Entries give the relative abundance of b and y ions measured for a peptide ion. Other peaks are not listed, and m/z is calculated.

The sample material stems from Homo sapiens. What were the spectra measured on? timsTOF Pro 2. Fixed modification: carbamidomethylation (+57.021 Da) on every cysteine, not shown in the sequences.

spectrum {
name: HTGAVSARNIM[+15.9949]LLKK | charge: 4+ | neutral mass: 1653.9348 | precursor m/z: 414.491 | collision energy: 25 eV
(239.114 344)(b2) (275.208 500)(y2) (296.135 541)(b3) (367.172 854)(b4) (388.292 288)(y3)
(438.273 1000)(y7²⁺) (447.731 662)(b9²⁺) (466.241 379)(b5) (501.376 419)(y4) (504.273 606)(b10²⁺)
(551.842 565)(y9²⁺) (553.273 601)(b6) (577.790 485)(b11²⁺) (595.358 707)(y10²⁺) (708.921 485)(y13²⁺)
}

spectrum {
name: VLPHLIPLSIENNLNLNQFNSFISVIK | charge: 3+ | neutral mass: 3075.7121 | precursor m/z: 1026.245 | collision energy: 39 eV
(260.197 909)(y2) (359.265 766)(y3) (446.297 727)(y4) (559.381 597)(y5) (560.355 442)(b5)
(606.871 890)(b11²⁺) (648.851 747)(y11²⁺) (673.440 669)(b6) (705.393 1000)(y12²⁺) (706.450 377)(y6)
(720.914 844)(b13²⁺) (762.414 701)(y13²⁺) (777.456 773)(b14²⁺) (793.482 487)(y7) (818.956 760)(y14²⁺)
(834.478 896)(b15²⁺) (875.978 351)(y15²⁺) (883.576 604)(b8) (891.020 662)(b16²⁺) (907.525 234)(y8)
(932.999 825)(y16²⁺) (948.041 792)(b17²⁺) (997.521 636)(y17²⁺) (1012.070 636)(b18²⁺) (1054.593 351)(y9)
(1083.693 260)(b10) (1085.605 799)(b19²⁺) (1097.579 325)(y19²⁺) (1142.626 591)(b20²⁺) (1182.652 448)(y10)
(1186.142 675)(b21²⁺) (1202.647 500)(y21²⁺) (1212.735 559)(b11) (1259.676 396)(b22²⁺) (1296.695 500)(y11)
(1316.218 669)(b23²⁺) (1326.778 526)(b12) (1359.734 305)(b24²⁺) (1409.779 506)(y12) (1465.811 312)(b26²⁺)
(1523.822 461)(y13) (1553.905 409)(b14)
}

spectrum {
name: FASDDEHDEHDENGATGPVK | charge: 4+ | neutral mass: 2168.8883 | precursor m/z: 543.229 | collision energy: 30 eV
(246.181 523)(y2) (343.234 67)(y3) (400.255 632)(y4) (501.303 684)(y5) (523.689 632)(b9²⁺)
(562.770 591)(y11²⁺) (572.340 389)(y6) (627.292 497)(y12²⁺) (629.362 1000)(y7) (684.805 389)(y13²⁺)
(714.253 518)(b12²⁺) (743.405 451)(y8) (753.334 668)(y14²⁺) (799.785 502)(b14²⁺) (817.856 456)(y15²⁺)
(872.447 591)(y9) (875.369 513)(y16²⁺) (932.883 337)(y17²⁺) (976.399 617)(y18²⁺) (987.474 404)(y10)
(1124.533 187)(y11)
}

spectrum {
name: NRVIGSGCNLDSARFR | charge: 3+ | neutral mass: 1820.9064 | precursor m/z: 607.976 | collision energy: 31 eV
(242.156 820)(b4²⁺) (271.151 541)(b2) (314.182 1000)(b6²⁺) (318.682 932)(y5²⁺) (370.220 627)(b3)
(483.304 478)(b4) (536.272 143)(b10²⁺) (549.326 739)(y4) (569.775 435)(y9²⁺) (598.285 677)(y10²⁺)
(670.312 932)(y12²⁺) (684.379 590)(b7) (726.854 615)(y13²⁺) (750.870 633)(b14²⁺) (751.385 658)(y6)
(824.405 578)(b15²⁺) (958.452 528)(b9) (1186.563 56)(b11)
}

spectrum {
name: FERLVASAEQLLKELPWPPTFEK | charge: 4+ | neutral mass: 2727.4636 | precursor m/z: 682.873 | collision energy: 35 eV
(359.692 884)(y6²⁺) (433.219 298)(b3) (437.743 530)(b8²⁺) (501.258 724)(y8²⁺) (502.264 597)(b9²⁺)
(566.293 873)(b10²⁺) (621.324 862)(y5) (622.322 470)(y10²⁺) (622.835 630)(b11²⁺) (645.372 293)(b5)
(716.409 486)(b6) (718.377 1000)(y6) (743.425 481)(b13²⁺) (799.453 668)(y13²⁺) (803.441 525)(b7)
(807.946 912)(b14²⁺) (864.488 530)(b15²⁺) (874.478 563)(b8) (904.456 403)(y7) (913.015 475)(b16²⁺)
(1001.509 420)(y8) (1003.521 359)(b9) (1006.054 315)(b17²⁺) (1131.579 420)(b10) (1357.747 72)(b12)
}

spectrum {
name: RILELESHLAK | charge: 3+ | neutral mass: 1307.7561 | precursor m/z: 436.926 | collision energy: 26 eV
(383.277 1000)(b3) (512.319 880)(b4) (546.314 377)(b9²⁺) (555.325 528)(y5) (625.403 365)(b5)
(684.367 616)(y6) (754.446 749)(b6) (797.452 642)(y7) (841.478 516)(b7)
}

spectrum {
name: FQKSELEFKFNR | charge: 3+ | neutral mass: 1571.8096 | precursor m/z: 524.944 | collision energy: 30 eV
(436.230 332)(y3) (541.785 1000)(y8²⁺) (564.325 789)(y4) (569.301 566)(b9²⁺) (585.301 366)(y9²⁺)
(620.304 274)(b5) (649.349 600)(y10²⁺) (699.856 823)(b11²⁺) (711.394 366)(y5) (713.378 554)(y11²⁺)
(733.388 383)(b6) (840.436 680)(y6) (953.520 320)(y7) (1009.499 400)(b8) (1082.563 309)(y8)
(1137.594 463)(b9)
}

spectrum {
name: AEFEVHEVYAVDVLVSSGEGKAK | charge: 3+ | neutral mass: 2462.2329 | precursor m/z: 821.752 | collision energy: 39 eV
(348.155 345)(b3) (403.266 365)(y4) (431.735 495)(y9²⁺) (477.198 345)(b4) (488.277 770)(y10²⁺)
(532.309 300)(y5) (552.753 555)(b9²⁺) (588.272 680)(b10²⁺) (589.330 370)(y6) (595.325 520)(y12²⁺)
(637.806 805)(b11²⁺) (676.362 700)(y7) (680.378 490)(y14²⁺) (695.320 980)(b12²⁺) (713.325 545)(b6)
(744.854 390)(b13²⁺) (763.394 815)(y8) (801.396 400)(b14²⁺) (811.443 460)(y16²⁺) (850.930 250)(b15²⁺)
(862.463 610)(y9) (875.965 1000)(y17²⁺) (941.436 550)(b8) (944.494 515)(y18²⁺) (975.547 405)(y10)
(994.028 440)(y19²⁺) (1074.615 300)(y11) (1104.500 235)(b9) (1132.084 270)(y21²⁺) (1159.071 260)(b22²⁺)
(1175.537 295)(b10) (1189.642 355)(y12) (1274.605 265)(b11) (1288.711 375)(y13) (1389.632 265)(b12)
(1488.701 450)(b13) (1601.785 390)(b14)
}